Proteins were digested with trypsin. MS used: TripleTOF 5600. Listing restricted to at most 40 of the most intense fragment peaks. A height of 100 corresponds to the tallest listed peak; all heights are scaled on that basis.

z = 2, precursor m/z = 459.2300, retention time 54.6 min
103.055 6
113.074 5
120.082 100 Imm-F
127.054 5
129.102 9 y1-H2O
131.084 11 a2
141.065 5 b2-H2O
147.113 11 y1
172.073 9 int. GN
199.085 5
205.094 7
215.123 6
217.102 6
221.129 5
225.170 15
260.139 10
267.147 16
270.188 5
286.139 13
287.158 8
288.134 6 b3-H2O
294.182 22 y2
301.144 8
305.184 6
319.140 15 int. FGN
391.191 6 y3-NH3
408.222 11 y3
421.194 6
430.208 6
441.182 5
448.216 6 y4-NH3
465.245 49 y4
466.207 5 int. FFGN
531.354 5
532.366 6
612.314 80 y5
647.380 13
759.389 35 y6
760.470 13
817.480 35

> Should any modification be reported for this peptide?
No modifications to list.

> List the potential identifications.
GTFFGNFK (99%)

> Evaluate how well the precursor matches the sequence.
Since the calculated m/z is 459.2294, the error works out to +1.2 ppm.

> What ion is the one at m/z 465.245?
The ion at m/z 465.245 is y4, corresponding to the last 4 residues (GNFK), charge 1+.